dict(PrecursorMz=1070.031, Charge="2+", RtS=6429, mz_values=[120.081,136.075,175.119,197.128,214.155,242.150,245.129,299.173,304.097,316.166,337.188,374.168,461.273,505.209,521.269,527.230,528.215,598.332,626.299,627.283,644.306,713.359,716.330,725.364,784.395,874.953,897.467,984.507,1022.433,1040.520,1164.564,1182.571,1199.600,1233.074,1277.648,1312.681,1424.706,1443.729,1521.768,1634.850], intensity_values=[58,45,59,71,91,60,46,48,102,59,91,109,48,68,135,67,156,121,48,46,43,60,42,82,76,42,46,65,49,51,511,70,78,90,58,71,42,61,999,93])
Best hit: SSQAMLPFLPAFAAADSASTR, probable
Formula: C94H147N25O30S
Calculated mass: 2138.0466 Da
Explained intensity: 54%
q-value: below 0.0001
Protein: Uncharacterized protein (TGME49_306190, A0A125YVN5)
Residues: 218-238
Neutral mass: 2138.047 Da
Order not shown by the fragments: S1-A4, P10-D16, S17-T20
Fragment ions: 1521.768 y15, 1164.564 y12, 521.269 y5, 374.168 b4, 1634.850 y16, 505.209 b5, 316.166 int AML, 175.119 y1, 1277.648 y13, 120.081 immonium F, 245.129 int PF, 1424.706 y14

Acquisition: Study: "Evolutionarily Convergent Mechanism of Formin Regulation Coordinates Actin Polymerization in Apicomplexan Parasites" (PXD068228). Material from Toxoplasma gondii ME49 was analysed. Conditions of this sample: strain: ME49; extract: in-gel tryptic digest. Digest: trypsin. The experiment used Orbitrap Eclipse as its mass spectrometer.